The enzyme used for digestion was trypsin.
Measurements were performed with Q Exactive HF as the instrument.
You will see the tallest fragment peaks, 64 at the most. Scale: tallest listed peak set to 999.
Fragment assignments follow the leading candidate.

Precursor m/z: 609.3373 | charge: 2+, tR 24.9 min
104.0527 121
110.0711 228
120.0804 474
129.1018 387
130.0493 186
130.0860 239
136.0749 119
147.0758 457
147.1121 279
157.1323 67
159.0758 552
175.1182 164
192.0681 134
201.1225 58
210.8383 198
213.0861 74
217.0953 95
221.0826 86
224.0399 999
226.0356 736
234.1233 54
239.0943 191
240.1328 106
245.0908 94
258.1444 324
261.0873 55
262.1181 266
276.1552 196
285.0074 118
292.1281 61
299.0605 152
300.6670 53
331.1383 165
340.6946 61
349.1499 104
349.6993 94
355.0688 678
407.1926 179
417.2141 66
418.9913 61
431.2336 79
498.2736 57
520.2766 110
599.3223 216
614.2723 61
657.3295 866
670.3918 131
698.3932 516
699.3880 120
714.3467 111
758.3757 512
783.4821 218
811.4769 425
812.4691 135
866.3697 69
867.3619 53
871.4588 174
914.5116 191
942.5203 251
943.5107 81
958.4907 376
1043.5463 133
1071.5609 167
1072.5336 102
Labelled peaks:
147.1121: y1
276.1552: y2
407.1926: y3
520.2766: y4
498.2736: b5
599.3223: b6
698.3932: b7
349.6993: b7^2
811.4769: b8
942.5203: b9
1071.5609: b10
129.1018: y1-H2O
130.0860: y1-NH3
258.1444: y2-H2O
1043.5463: y10-H2O
340.6946: b7-H2O^2
670.3918: a7
783.4821: a8
104.0527: immonium M
Ranking:
  RGVANTVLMEK, probability 0.99
Modified residues: none | Precursor mass error: +0.2 ppm | Backbone bonds with an ion: 6 of 10
Looks chimeric with: FNSLTPEQQR (2+), giving y1 175.1182, b2 262.1181, b3 349.1499, y3 431.2336, y5 657.3295, y6 758.3757, y7 871.4588, y8 958.4907, y9 1072.5336